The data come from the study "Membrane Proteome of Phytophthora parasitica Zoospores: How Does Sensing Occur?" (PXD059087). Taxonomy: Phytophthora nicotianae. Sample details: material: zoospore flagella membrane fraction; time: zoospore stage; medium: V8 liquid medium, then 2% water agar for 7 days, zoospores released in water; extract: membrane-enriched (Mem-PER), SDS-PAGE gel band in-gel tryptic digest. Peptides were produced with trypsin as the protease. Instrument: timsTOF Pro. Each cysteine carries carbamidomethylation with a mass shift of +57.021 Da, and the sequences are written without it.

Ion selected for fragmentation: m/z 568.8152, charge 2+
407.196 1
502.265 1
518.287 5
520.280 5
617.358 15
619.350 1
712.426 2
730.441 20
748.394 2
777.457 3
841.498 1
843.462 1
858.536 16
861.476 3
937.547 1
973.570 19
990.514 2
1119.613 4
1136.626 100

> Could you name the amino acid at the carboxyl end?
It is lysine (K).

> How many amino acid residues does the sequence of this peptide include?
Length: 9 residues.

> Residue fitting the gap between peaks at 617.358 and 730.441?
A residue mass of 113.084, that of leucine or isoleucine (L/I), matches the observed gap of 113.083.

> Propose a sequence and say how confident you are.
YDKIVELEK
Reliability: 0.99

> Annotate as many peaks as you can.
b3 (407.196); b4-H2O (502.265); y4 (518.287); b4 (520.280); y5 (617.358); b5 (619.350); y6-H2O (712.426); y6 (730.441); b6 (748.394); b7-H2O (843.462); y7 (858.536); b7 (861.476); y8 (973.570); b8 (990.514); parent (1136.626)

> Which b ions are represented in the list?
b3, b4, b5, b6, b7 and b8.

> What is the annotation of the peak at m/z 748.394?
m/z 748.394 is b6: the first 6 residues (YDKIVE), charge 1+.